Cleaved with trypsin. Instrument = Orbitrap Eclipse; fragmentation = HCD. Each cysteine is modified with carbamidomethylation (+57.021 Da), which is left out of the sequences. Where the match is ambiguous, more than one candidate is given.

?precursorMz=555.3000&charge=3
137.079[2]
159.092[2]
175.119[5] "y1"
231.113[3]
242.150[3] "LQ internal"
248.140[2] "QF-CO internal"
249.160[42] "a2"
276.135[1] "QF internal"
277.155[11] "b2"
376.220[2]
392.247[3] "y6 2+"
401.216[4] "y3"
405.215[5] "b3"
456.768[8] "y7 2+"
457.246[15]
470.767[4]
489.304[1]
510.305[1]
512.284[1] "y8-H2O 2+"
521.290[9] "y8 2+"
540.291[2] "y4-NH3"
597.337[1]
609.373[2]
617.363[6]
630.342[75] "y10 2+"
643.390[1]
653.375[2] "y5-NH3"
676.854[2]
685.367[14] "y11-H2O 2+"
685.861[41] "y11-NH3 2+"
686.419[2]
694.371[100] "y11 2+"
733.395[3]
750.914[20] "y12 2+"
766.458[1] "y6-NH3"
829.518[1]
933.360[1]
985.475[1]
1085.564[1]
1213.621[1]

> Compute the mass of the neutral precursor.
From (m/z − 1.00728) × 3 we get 1662.878 Da.

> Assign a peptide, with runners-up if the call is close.
YLQFAEELIRPER
ID confidence: firm, 99%

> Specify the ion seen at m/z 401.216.
The identity of the m/z 401.216 peak is y3: the last 3 residues (PER), charge 1+.

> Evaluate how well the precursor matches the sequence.
The calculated m/z equals 555.2983; accordingly, the error equals +3.1 ppm.

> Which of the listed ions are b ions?
b2 and b3.

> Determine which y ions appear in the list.
y1, y3, y6, y7, y8, y10, y11 and y12.